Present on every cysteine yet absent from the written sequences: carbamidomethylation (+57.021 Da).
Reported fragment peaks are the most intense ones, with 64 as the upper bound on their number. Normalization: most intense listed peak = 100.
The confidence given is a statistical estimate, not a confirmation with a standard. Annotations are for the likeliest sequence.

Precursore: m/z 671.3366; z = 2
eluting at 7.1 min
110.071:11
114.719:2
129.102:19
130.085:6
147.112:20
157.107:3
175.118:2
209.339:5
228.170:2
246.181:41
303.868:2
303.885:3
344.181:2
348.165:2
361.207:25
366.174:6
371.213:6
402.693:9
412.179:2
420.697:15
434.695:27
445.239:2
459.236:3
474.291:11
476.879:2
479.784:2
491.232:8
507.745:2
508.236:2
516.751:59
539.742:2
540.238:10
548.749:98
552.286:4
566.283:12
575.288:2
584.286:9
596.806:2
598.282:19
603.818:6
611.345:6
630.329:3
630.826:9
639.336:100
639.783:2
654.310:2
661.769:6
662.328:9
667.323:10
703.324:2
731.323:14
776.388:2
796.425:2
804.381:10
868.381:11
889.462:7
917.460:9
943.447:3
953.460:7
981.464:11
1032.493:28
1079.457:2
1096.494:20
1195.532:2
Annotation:
110.071: imm(H)
129.102: y1-H2O
130.085: y1-NH3
147.112: y1
228.170: y2-H2O
246.181: y2
344.181: y3-NH3
361.207: y3
366.174: int(HLD)
371.213: a3
434.695: b7^2+
474.291: y4
491.232: b8^2+
539.742: b9-H2O^2+
540.238: b9-NH3^2+
548.749: b9^2+
584.286: y10-H2O^2+
598.282: b10^2+
611.345: y5
639.336: p-CH4SO^2+
662.328: p-H2O^2+
667.323: b6-CH4SO
703.324: a6
731.323: b6
796.425: y7
804.381: b7-CH4SO
868.381: b7
981.464: b8
1032.493: b9-CH4SO
1079.457: b9-NH3
1096.494: b9
Peptide call: RQNM[Oxidation]GQHLDVK, probability 99%
Theoretical neutral mass: 1340.6619 Da
Explained intensity: 74%
Bonds covered: 6 of 10
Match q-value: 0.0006
Protein: Plasma membrane calcium-transporting ATPase 4 (ATP2B4, P23634)
Residues: 1122-1132
Protein's organism: Homo sapiens
Neutral mass: 1340.659 Da

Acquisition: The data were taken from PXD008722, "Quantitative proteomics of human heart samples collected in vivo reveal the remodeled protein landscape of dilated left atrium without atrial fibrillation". Sample origin: Homo sapiens. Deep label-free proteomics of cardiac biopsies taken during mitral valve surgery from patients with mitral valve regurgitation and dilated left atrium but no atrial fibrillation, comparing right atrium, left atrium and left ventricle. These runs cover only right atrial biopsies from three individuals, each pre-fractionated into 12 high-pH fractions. Sample conditions: material: right atrium biopsy; clinical group: mitral valve regurgitation; fraction: 12. Digestion was done with trypsin. The spectra come from Q Exactive, and fragmentation was by HCD.